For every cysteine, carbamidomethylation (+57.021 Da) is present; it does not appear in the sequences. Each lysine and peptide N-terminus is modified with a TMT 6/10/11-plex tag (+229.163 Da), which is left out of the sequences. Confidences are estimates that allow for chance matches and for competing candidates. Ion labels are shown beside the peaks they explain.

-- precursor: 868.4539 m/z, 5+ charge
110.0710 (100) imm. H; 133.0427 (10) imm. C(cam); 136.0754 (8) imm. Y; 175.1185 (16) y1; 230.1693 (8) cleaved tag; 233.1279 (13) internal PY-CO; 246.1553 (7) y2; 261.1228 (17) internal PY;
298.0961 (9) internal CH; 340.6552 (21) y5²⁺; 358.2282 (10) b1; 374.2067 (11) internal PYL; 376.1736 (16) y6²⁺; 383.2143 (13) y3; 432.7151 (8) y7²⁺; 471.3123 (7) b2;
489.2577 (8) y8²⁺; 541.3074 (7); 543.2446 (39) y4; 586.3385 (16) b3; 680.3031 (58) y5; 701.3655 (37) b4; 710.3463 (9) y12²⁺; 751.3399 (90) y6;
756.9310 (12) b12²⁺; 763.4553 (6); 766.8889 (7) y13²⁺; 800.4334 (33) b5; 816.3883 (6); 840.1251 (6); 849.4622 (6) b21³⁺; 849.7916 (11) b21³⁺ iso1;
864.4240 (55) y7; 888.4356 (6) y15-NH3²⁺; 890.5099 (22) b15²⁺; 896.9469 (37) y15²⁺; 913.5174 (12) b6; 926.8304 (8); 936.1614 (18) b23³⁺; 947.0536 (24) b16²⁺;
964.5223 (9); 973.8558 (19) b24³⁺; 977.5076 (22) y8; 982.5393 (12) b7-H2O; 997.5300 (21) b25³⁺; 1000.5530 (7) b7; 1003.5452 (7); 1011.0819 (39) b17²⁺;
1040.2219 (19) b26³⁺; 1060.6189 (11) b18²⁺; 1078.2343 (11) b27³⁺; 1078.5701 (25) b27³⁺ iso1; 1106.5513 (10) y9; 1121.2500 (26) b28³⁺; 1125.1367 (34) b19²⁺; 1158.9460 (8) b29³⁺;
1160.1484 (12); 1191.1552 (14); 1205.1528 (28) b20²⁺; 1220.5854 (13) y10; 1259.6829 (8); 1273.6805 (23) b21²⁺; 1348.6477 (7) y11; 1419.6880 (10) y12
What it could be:
  QIDDVLSVASVRPAVLQVECHPYLAQNELIAHCHAR | very strong
Modified residues: only the fixed ones | Molecular formula: C186[13C]4H306N55[15N]O56S2 | Intensity explained: 93% | Source protein: Aldo-keto reductase family 1 member A1 (Akr1a1, Q9JII6) | Residues: 168-203 | Precursor neutral mass: 4337.233 Da | Order not fixed by the main ion series: V8-R12, P13-V15, P22-Y23

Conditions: The sample was prepared from Mus musculus. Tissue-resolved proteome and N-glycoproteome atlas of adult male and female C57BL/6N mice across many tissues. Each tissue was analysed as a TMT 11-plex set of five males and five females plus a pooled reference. Proteolysis: trypsin. Mass spectrometer Orbitrap Exploris 240, fragmentation HCD.